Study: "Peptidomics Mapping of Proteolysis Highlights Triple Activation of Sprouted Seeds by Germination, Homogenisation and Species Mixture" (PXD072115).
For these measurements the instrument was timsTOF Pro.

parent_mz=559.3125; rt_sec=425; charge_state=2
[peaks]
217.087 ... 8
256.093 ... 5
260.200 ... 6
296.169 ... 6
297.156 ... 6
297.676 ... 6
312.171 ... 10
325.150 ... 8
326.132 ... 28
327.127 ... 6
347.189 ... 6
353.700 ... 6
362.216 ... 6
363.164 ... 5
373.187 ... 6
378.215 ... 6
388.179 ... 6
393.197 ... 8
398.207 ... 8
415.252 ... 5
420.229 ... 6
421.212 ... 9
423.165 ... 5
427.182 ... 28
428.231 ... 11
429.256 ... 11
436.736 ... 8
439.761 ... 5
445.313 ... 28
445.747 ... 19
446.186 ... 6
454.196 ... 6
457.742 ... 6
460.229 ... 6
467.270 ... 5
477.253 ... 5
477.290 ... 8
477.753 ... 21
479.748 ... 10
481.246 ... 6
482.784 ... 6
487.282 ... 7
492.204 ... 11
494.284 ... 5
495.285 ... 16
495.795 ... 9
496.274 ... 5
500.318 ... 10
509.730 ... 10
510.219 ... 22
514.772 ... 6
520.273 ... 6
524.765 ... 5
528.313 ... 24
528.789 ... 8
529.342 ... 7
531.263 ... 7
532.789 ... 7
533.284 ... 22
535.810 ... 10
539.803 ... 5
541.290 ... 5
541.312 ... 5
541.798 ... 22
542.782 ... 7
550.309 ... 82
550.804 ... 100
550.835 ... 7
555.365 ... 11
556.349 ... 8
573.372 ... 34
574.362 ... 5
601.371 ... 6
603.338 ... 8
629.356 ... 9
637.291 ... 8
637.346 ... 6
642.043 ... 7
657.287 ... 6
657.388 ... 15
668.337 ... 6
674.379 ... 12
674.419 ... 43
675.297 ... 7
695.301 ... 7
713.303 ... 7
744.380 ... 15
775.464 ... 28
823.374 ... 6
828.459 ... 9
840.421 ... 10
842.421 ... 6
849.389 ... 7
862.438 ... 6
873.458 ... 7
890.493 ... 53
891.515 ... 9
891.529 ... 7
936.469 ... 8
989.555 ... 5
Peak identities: 260.200 -> y2+ +IK, 445.313 -> y4+ +GK, 573.372 -> y5+ +Q, 674.419 -> y6+ +T, 775.464 -> y7+ +T, 890.493 -> y8+ +D, 445.747 -> y8++, 989.555 -> y9+ +V, 495.285 -> y9++, 556.349 -> y5-NH3+, 657.388 -> y6-NH3+, 325.150 -> b3-H2O+, 326.132 -> b3-NH3+, 427.182 -> b4-NH3+, 713.303 -> b7-NH3+, 840.421 -> b8-H2O+, 477.253 -> b9-H2O++, 477.753 -> b9-NH3++, 550.309 -> prec-H2O++, 550.804 -> prec-NH3++, 446.186 -> internal DTTQ
Match: QVDTTQGKIK
ID confidence: secure, 99%
Modified residues: none; Error: -3.1 ppm; Intensity explained: 47%; Bond coverage: 7 of 9; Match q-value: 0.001